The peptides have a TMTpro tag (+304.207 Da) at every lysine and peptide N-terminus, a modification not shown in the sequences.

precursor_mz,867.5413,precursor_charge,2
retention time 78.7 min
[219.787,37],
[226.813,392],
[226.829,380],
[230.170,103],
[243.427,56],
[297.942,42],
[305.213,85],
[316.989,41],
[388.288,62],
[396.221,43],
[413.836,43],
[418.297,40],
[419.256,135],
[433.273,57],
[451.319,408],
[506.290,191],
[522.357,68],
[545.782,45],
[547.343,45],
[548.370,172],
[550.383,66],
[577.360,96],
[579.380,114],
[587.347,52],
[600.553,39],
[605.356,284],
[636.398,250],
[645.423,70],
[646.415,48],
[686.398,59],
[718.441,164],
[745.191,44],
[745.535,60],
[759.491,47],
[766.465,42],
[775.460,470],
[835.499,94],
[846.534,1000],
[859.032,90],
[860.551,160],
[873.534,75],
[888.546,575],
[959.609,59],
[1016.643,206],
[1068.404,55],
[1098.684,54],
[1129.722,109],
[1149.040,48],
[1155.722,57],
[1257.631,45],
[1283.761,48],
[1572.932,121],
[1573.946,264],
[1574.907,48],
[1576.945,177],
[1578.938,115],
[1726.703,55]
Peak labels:
* 305.213 = whole tag
* 396.221 = internal PLGGA
* 419.256 = b1
* 451.319 = y1
* 506.290 = b2
* 522.357 = y2
* 577.360 = a3
* 579.380 = y3
* 587.347 = b3-18
* 605.356 = b3
* 636.398 = y4
* 718.441 = b4
* 775.460 = b5
* 846.534 = y6
* 859.032 = precursor-17^2
* 860.551 = a6
* 888.546 = b6
* 959.609 = y7
* 1016.643 = y8
* 1098.684 = b8
* 1129.722 = y9
* 1283.761 = b11
Candidate peptides:
#1 NSVLGLPLGGAK, firm, 99%
Mods: only the fixed ones
Chemical formula: C66[13C]14H138N16[15N]4O21
Precursor error: -0.9 ppm
Share of listed intensity explained: 60%
Backbone bonds with an ion: 10 of 11
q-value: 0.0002
Source protein: Glutamate dehydrogenase (Bd0717, Q6MPX2)
Protein's organism: Bdellovibrio bacteriovorus
Stretches of unproven order: P7-L8

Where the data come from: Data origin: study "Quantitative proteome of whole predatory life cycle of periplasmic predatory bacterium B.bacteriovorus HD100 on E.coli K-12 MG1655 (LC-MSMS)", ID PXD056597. The sample under study is from Bdellovibrio bacteriovorus HD100. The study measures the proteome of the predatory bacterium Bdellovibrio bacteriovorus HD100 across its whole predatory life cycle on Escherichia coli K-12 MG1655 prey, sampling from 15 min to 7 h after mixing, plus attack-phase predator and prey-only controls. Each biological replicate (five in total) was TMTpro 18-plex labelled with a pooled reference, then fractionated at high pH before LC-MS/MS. Experimental condition: strain: HD100 and K-12 MG1655; material: cell pellet; genotype: wild type; medium: Ca/HEPES buffer. The sample was digested using trypsin. Spectrometer: Orbitrap Fusion Lumos.